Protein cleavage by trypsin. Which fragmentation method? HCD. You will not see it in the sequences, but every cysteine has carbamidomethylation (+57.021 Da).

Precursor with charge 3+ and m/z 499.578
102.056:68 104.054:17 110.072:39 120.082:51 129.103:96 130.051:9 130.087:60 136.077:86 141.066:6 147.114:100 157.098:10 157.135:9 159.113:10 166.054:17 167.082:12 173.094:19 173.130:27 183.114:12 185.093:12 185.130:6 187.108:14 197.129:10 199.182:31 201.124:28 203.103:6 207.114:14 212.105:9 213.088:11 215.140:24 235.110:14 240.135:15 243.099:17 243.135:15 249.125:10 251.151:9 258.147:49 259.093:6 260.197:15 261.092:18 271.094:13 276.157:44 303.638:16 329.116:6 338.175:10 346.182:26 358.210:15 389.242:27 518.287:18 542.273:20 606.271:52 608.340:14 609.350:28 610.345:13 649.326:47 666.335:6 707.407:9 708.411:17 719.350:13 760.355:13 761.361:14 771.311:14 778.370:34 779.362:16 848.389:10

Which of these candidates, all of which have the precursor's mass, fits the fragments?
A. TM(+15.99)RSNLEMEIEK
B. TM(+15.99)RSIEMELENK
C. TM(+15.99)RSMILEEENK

TM(+15.99)RSNLEMEIEK, labeled A.

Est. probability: 99%
Peak labels:
- 147.114: y1
- 276.157: y2
- 389.242: y3
- 518.287: y4
- 649.326: y5
- 778.370: y6
- 203.103: b3(2+)
- 606.271: b5
- 303.638: b5(2+)
- 719.350: b6
- 848.389: b7
- 129.103: y1-18
- 130.087: y1-17
- 258.147: y2-18
- 760.355: y6-18
- 185.093: b2-64
- 542.273: b5-64
- 102.056: immonium E
- 104.054: immonium M